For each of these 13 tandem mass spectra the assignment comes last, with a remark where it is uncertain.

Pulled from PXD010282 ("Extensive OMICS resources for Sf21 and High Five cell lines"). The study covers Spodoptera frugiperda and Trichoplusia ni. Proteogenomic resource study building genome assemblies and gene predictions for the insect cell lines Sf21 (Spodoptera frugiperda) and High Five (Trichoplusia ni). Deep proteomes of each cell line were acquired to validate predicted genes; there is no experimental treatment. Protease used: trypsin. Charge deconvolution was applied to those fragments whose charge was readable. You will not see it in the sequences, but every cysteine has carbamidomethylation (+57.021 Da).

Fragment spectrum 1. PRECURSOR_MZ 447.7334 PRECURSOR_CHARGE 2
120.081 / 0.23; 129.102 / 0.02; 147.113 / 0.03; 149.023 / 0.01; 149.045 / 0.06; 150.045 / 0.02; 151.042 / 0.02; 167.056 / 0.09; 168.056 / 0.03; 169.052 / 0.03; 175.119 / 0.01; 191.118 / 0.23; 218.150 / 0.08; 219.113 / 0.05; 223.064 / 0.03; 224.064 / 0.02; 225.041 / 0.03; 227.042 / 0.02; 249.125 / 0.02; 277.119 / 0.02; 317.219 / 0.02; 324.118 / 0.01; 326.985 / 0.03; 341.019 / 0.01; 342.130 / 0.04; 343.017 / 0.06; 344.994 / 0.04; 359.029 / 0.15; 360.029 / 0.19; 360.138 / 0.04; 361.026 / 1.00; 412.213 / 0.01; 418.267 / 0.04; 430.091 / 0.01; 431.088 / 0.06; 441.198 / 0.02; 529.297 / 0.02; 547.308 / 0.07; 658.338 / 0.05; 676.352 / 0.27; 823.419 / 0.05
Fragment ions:
147.113 y1
218.150 y2
317.219 y3
418.267 y4
547.308 y5
676.352 y6
823.419 y7
412.213 y7 2+
219.113 b2
129.102 y1-H2O
529.297 y5-H2O
658.338 y6-H2O
191.118 a2
342.130 int(EET-H2O)
360.138 int(EET)
120.081 imm. F
Sequence: AFEETVAK
Probability: 99%
Calculated monoisotopic mass: 893.4494 Da
Protein: NAD(+) kinase (LOC113504343, A0A7E5WPZ8)
Precursor neutral mass: 893.452 Da

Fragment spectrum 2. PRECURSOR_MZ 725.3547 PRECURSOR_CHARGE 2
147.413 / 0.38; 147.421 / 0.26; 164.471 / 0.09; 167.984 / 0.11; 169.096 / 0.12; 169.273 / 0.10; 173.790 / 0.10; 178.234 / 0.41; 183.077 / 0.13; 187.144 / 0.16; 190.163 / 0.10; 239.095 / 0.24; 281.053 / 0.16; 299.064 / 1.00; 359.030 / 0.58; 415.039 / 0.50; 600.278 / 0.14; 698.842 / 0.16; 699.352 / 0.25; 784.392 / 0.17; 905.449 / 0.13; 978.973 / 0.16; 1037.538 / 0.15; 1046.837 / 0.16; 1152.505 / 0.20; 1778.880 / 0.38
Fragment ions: no ion series assigned
Sequence: unassigned
Precursor neutral mass: 1448.695 Da

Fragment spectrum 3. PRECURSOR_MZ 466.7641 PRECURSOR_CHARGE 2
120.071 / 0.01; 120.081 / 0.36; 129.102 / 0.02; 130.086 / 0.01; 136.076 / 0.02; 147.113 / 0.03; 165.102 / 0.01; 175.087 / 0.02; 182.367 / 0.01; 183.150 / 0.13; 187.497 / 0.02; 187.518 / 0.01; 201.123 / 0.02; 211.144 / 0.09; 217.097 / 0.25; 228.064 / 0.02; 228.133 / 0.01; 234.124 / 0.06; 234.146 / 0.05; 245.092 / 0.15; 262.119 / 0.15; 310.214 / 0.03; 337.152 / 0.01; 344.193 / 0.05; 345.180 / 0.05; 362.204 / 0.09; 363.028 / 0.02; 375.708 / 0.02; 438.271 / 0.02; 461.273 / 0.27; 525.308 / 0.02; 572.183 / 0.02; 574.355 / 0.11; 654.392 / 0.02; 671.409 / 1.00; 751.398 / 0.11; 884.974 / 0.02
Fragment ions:
147.113 y1
234.146 y2
362.204 y3
461.273 y4
574.355 y5
671.409 y6
262.119 b2
129.102 y1-H2O
130.086 y1-NH3
344.193 y3-H2O
345.180 y3-NH3
245.092 b2-NH3
234.124 a2
183.150 int(PI-CO)
211.144 int(PI)
228.133 int(VQ)
310.214 int(PIV)
438.271 int(PIVQ)
525.308 int(PIVQS)
120.081 imm. F
Sequence: FNPIVQSK
Probability: 98%
Calculated monoisotopic mass: 931.5127 Da
Precursor neutral mass: 931.514 Da

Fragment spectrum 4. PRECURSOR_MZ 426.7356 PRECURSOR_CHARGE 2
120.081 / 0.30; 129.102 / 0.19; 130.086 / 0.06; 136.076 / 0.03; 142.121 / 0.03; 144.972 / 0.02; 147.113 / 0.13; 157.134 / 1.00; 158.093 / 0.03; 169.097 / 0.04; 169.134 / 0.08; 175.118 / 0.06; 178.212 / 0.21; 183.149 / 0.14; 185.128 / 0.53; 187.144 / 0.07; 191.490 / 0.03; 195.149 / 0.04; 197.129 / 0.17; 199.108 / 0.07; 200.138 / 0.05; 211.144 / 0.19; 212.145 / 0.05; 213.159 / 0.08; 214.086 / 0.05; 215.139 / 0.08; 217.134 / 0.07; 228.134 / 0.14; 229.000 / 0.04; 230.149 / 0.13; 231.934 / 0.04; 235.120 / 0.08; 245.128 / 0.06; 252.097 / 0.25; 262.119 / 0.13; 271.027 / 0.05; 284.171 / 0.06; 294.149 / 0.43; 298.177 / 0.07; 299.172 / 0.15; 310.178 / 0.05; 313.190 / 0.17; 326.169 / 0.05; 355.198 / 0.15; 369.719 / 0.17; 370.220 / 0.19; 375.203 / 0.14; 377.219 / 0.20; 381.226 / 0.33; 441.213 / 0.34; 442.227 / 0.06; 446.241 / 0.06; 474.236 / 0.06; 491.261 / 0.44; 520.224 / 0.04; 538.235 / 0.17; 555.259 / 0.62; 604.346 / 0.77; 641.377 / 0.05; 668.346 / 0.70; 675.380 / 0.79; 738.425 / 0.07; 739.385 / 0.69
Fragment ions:
147.113 y1
294.149 y2
441.213 y3
555.259 y4
668.346 y5
739.385 y6
185.128 b2
129.102 y1-H2O
130.086 y1-NH3
230.149 y2-CH4SO
377.219 y3-CH4SO
491.261 y4-CH4SO
538.235 y4-NH3
604.346 y5-CH4SO
675.380 y6-CH4SO
157.134 a2
200.138 int(IN-CO)
228.134 int(IN)
262.119 int(NF)
299.172 int(AIN)
375.203 int(INF)
446.241 int(AINF)
120.081 imm. F
Sequence: LAINFM(+15.99)K
Probability: 95%
Calculated monoisotopic mass: 851.4575 Da
Protein: Endoplasmic reticulum resident protein 29 (LOC113493769, A0A7E5VHB1)
Precursor neutral mass: 851.457 Da

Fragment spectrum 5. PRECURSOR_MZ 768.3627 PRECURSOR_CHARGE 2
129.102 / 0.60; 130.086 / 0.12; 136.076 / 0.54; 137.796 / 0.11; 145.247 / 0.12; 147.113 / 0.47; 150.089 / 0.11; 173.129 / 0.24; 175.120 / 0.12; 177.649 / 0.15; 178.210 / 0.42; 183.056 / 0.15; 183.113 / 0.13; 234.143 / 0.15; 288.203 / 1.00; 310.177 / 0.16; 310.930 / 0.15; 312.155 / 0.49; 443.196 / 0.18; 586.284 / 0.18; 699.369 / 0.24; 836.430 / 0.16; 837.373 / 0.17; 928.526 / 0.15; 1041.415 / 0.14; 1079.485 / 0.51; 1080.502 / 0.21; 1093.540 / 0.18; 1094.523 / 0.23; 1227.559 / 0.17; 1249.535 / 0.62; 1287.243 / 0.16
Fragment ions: no ion series assigned
Sequence: unknown
Precursor neutral mass: 1534.711 Da

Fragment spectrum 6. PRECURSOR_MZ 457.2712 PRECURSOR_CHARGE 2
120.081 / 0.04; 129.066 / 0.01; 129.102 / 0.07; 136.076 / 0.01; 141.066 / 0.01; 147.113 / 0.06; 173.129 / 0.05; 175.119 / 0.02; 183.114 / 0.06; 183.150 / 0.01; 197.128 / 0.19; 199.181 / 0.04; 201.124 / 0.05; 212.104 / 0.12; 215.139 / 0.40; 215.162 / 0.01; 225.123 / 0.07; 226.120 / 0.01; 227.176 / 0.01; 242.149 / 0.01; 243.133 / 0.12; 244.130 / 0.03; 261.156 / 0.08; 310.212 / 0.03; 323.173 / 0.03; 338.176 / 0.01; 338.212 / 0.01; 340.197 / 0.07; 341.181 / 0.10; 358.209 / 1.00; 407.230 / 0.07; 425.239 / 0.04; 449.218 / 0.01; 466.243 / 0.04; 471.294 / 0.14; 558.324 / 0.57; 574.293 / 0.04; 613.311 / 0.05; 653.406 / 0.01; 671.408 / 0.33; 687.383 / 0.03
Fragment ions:
147.113 y1
261.156 y2
358.209 y3
471.294 y4
558.324 y5
671.408 y6
243.133 b2
129.102 y1-H2O
244.130 y2-NH3
340.197 y3-H2O
341.181 y3-NH3
225.123 b2-H2O
425.239 b4-H2O
215.139 a2
173.129 int(IS-CO)
183.114 int(IS-H2O)
199.181 int(LI-CO)
201.124 int(IS)
212.104 int(PN)
227.176 int(LI)
Sequence: ELISLPNK
Probability: 98%
Calculated monoisotopic mass: 912.5280 Da
Precursor neutral mass: 912.528 Da

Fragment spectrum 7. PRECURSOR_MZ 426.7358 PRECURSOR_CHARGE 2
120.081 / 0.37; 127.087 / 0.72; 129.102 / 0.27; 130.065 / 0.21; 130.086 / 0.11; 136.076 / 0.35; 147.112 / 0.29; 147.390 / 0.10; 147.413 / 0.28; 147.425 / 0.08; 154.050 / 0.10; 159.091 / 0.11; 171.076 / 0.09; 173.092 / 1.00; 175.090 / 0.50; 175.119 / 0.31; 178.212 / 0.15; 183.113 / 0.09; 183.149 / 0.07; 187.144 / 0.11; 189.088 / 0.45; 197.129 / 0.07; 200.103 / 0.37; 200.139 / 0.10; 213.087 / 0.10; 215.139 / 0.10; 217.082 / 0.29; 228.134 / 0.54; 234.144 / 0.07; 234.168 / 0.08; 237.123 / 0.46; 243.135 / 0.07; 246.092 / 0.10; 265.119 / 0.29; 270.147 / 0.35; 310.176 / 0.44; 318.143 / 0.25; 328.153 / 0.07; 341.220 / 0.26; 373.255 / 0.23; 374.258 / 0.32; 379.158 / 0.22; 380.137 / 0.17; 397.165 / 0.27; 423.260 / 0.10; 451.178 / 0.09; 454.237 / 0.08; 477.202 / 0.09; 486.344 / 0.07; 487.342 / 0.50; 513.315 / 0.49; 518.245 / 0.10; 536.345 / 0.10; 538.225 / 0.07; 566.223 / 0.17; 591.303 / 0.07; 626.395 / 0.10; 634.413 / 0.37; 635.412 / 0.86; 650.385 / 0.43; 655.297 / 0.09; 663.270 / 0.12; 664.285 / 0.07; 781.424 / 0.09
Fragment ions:
147.112 y1
310.176 y2
423.260 y3
536.345 y4
650.385 y5
781.424 y6
129.102 y1-H2O
130.086 y1-NH3
175.090 a2
136.076 imm. Y
Sequence: AMNLLYK
Probability: 95%
Calculated monoisotopic mass: 851.4575 Da
Precursor neutral mass: 851.457 Da

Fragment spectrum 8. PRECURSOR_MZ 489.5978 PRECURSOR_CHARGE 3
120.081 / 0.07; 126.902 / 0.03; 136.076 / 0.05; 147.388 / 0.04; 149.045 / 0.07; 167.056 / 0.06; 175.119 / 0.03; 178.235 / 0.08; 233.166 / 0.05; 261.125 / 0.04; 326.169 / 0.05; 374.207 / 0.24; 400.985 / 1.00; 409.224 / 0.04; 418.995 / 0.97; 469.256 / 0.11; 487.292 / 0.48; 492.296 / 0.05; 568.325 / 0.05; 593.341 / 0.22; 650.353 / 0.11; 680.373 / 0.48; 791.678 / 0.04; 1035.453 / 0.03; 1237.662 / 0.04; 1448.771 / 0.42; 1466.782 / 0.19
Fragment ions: no ion series assigned
Sequence: unassigned
Precursor neutral mass: 1465.772 Da

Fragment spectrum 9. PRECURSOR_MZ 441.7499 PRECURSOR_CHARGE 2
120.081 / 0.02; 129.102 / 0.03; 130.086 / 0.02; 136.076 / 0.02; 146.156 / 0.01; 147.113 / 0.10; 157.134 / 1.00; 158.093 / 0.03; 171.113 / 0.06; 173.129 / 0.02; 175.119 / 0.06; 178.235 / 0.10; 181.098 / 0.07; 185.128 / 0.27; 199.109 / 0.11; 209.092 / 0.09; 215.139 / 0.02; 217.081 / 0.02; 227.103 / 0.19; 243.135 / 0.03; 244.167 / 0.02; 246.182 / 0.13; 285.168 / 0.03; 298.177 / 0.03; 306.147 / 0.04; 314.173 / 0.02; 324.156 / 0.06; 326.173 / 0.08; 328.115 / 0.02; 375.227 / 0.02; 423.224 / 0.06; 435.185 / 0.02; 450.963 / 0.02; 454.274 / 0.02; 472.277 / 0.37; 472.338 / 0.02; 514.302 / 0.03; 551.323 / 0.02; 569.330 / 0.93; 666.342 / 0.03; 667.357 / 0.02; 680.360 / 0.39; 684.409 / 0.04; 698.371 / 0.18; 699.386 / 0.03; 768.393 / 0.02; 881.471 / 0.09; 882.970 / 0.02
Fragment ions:
147.113 y1
246.182 y2
375.227 y3
472.277 y4
569.330 y5
285.168 y5 2+
698.371 y6
185.128 b2
314.173 b3
129.102 y1-H2O
130.086 y1-NH3
551.323 y5-H2O
680.360 y6-H2O
157.134 a2
199.109 int(EP-CO)
209.092 int(EP-H2O)
215.139 int(IE-CO)
227.103 int(EP)
243.135 int(IE)
306.147 int(EPP-H2O)
324.156 int(EPP)
326.173 int(PEV)
423.224 int(PPEV)
Sequence: AIEPPEVK
Probability: 95%
Calculated monoisotopic mass: 881.4858 Da
Precursor neutral mass: 881.485 Da

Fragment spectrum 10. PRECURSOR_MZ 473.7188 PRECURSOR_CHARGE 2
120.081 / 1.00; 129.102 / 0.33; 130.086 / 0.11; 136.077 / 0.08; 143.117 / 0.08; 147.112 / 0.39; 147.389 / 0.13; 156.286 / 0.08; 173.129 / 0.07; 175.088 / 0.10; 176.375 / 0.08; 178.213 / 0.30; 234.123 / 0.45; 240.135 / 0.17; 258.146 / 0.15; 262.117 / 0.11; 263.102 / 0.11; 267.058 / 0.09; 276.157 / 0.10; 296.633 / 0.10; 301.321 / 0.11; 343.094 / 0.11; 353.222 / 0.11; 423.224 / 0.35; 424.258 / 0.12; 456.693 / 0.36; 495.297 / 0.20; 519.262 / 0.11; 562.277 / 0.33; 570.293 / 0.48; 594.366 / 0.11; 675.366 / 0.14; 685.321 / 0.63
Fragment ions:
147.112 y1
276.157 y2
423.224 y3
570.293 y4
685.321 y5
262.117 b2
129.102 y1-H2O
130.086 y1-NH3
258.146 y2-H2O
234.123 a2
263.102 int(FD)
120.081 imm. F
Sequence: NFDFFEK
Probability: 90%
Calculated monoisotopic mass: 945.4232 Da
Protein: unspecific monooxygenase (LOC113498850, A0A7E5W3B3)
Precursor neutral mass: 945.423 Da

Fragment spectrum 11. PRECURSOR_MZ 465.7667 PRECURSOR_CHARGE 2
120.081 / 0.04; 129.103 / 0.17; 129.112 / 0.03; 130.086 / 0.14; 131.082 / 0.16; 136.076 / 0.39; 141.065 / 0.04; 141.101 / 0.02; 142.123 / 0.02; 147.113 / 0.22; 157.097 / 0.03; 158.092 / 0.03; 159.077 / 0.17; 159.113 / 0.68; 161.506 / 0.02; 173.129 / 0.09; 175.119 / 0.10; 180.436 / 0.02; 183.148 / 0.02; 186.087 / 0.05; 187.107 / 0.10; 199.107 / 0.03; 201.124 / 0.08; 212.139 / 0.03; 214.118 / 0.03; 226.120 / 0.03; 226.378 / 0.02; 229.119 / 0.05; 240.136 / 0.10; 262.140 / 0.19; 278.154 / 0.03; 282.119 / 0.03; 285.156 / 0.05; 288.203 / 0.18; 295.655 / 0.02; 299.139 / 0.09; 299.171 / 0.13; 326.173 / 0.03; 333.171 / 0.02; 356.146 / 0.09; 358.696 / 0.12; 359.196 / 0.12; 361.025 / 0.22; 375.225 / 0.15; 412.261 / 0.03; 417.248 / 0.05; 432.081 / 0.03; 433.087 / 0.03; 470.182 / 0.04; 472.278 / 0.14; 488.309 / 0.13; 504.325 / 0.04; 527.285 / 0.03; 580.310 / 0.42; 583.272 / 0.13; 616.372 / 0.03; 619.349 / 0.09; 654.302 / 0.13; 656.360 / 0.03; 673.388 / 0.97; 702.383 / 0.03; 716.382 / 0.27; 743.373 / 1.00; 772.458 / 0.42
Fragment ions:
147.113 y1
262.140 y2
375.225 y3
488.309 y4
616.372 y5
673.388 y6
772.458 y7
159.077 b2
129.103 y1-H2O
130.086 y1-NH3
656.360 y6-NH3
141.065 b2-H2O
240.136 b3-H2O
131.082 a2
285.156 int(VGQ)
299.171 int(GQL)
Sequence: GTVGQLLDK
Probability: 99%
Calculated monoisotopic mass: 929.5182 Da
Precursor neutral mass: 929.519 Da

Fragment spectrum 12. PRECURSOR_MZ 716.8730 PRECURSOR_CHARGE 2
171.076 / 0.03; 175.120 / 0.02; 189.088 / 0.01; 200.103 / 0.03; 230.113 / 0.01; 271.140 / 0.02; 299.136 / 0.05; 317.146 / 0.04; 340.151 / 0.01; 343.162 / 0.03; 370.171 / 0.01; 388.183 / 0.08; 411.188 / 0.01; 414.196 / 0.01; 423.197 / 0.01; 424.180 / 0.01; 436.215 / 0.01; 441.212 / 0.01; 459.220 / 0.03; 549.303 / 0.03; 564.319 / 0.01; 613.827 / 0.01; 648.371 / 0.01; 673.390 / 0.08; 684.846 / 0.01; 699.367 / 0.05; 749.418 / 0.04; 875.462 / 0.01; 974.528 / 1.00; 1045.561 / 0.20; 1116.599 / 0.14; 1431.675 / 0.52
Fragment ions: no ion series assigned
Sequence: none found
Precursor neutral mass: 1431.731 Da

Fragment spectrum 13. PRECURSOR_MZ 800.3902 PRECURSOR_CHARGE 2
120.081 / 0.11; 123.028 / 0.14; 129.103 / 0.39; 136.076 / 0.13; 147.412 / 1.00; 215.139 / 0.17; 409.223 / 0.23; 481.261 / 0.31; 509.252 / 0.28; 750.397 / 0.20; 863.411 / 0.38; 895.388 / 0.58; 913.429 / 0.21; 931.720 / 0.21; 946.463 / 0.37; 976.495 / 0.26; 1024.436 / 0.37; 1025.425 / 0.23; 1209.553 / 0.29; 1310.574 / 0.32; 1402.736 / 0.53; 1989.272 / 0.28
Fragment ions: no ion series assigned
Sequence: not identified
Precursor neutral mass: 1598.766 Da